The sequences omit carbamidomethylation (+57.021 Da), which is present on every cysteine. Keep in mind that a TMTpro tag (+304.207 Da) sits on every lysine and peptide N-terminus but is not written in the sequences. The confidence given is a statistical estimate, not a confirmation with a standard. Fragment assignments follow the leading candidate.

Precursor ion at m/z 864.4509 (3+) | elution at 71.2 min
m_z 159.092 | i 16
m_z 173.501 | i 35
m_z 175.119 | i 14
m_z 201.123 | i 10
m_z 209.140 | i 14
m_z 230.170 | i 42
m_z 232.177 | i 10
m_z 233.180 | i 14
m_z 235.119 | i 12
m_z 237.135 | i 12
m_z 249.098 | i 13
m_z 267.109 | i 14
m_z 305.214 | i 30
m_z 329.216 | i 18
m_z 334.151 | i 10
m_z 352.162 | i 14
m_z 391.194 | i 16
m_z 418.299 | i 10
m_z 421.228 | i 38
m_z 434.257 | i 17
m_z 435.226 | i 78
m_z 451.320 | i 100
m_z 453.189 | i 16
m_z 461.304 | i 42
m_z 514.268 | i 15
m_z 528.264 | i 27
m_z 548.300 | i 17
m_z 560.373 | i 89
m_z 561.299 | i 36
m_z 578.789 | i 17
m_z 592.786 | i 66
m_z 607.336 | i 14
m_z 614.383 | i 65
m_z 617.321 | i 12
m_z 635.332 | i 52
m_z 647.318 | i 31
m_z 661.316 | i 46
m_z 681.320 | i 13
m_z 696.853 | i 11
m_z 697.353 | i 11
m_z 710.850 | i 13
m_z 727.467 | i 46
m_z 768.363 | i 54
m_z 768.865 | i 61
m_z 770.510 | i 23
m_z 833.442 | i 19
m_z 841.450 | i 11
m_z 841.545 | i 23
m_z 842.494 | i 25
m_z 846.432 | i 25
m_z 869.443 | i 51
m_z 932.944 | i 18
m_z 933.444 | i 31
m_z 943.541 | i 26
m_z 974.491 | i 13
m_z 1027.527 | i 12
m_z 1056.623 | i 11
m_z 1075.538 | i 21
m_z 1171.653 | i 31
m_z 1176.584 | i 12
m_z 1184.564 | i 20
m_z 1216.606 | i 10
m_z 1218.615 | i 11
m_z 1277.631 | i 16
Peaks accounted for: 159.09: imm(W), 209.14: HV-28 internal, 235.12: PH internal, 237.14: HV internal, 249.10: EH-18 internal, 267.11: EH internal, 305.21: intact tag, 352.16: HVD internal, 434.26: b1, 435.23: b5^2, 451.32: y1, 453.19: HWE internal, 528.26: b6^2, 548.30: b2, 592.79: b7^2, 607.34: a3, 614.38: y2, 617.32: b3-18, 635.33: b3, 661.32: b8^2, 710.85: b9^2, 727.47: y3, 768.36: b10^2, 768.87: b10^2 M+1, 841.45: a5, 842.49: y4, 869.44: b5, 932.94: b13^2, 933.44: b13^2 M+1, 943.54: y5, 1056.62: y6, 1171.65: y7, 1184.56: b7
Interpretation: ENSPHWEHVDLTDIYK [very strong]
PTMs: only the fixed ones; Theoretical neutral mass: 2590.3313 Da; Mass error: -0.2 ppm; Share of listed intensity explained: 61%; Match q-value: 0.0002; Taxon: Rattus norvegicus; Residues the ladder does not order: P4-H5

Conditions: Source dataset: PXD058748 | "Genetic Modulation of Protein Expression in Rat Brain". Sample organism: Rattus norvegicus. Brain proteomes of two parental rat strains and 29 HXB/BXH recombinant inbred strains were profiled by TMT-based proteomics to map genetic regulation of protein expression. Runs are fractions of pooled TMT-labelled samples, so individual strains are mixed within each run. The sample: material: whole brain. The digestion used trypsin. Acquisition details: instrument Orbitrap Fusion, fragmentation HCD.